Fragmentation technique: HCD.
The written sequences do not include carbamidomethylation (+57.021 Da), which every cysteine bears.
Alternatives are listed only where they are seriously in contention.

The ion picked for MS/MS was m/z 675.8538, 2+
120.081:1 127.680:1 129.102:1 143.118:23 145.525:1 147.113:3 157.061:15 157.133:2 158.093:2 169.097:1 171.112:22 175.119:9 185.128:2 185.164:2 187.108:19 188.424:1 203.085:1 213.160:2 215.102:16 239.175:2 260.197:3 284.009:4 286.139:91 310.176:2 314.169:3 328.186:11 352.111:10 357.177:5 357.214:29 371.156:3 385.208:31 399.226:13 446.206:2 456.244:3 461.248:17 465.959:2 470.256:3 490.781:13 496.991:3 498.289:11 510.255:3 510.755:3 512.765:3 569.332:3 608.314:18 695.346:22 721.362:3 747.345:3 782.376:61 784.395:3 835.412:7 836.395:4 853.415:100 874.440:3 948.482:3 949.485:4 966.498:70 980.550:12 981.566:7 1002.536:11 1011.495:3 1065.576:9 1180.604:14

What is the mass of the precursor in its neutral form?
With 1.00728 as the proton mass, (m/z − 1.00728) × 2 = 1349.693 Da.

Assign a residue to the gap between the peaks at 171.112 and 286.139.
The step is 115.027; aspartate (D) has residue mass 115.027 and matches it.

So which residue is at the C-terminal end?
Arginine, symbol R.

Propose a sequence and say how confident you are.
AVDVIASSFGQTR
Reliability: firm

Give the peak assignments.
y1 175.119; y4 461.248; y5 608.314; y6 695.346; y7 782.376; y8 853.415; y9 966.498; y10 1065.576; y11 1180.604; b2 171.112; b3 286.139; b4 385.208; b5 498.289; b6 569.332; y1-NH3 158.093; y8-H2O 835.412; y8-NH3 836.395; y9-H2O 948.482; a2 143.118; a4 357.214; IA-CO internal 157.133; IA internal 185.128; VI-CO internal 185.164; VD-CO internal 187.108; VI internal 213.160; VD internal 215.102; VDV internal 314.169; DVI internal 328.186; DVIA internal 399.226; F immonium 120.081; y9-H2O 13C 949.485

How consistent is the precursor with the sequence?
m/z calculated: 675.8542. Resulting error: -0.7 ppm.